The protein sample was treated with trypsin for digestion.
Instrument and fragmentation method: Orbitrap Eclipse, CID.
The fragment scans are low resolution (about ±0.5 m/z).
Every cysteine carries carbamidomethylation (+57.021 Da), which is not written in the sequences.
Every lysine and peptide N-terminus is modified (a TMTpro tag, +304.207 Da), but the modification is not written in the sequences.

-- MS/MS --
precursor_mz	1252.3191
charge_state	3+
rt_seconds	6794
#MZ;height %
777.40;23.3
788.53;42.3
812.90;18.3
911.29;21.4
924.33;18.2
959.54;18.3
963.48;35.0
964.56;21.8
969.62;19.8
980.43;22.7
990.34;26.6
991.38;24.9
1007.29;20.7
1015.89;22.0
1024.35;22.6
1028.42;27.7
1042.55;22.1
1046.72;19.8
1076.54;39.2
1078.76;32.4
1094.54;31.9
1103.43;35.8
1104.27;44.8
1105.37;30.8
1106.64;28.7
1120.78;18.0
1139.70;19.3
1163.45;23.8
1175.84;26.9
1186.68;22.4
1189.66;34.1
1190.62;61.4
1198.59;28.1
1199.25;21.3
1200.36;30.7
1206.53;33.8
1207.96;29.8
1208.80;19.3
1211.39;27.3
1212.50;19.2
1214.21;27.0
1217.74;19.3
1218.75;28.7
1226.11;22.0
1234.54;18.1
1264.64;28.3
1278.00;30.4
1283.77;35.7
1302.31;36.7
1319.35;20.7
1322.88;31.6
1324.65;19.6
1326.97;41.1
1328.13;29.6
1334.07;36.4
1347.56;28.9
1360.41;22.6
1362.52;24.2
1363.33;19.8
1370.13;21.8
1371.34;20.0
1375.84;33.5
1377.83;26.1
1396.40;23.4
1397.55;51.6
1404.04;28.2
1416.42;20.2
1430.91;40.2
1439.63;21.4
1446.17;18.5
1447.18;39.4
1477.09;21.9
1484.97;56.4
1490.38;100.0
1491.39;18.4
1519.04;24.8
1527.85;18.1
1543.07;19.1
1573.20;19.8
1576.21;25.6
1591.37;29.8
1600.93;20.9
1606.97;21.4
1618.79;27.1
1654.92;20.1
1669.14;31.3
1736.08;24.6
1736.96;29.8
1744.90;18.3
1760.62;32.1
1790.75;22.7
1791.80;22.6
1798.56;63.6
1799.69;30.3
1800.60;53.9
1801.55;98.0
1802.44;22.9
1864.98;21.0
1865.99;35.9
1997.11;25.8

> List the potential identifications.
- DLEDADLLIQLEAFEEAKAEDEEELLR (0.99)

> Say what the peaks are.
777.40  b(4)
788.53  y(6)
963.48  b(6)
964.56  b(6) 13C
1076.54  b(7)
1103.43  y(9)
1106.64  y(16)++
1163.45  y(17)++
1189.66  b(8)
1283.77  y(19)++
1326.97  b(18)++
1362.52  b(19)++
1430.91  b(10)
1606.97  y(11)
1654.92  b(12)-H2O
1736.08  y(12)
1736.96  y(12) 13C
1864.98  y(13)

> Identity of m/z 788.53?
Ion y(6) is the peak at m/z 788.53: the last 6 residues (EEELLR), charge 1+.

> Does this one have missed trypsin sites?
1, located after K18.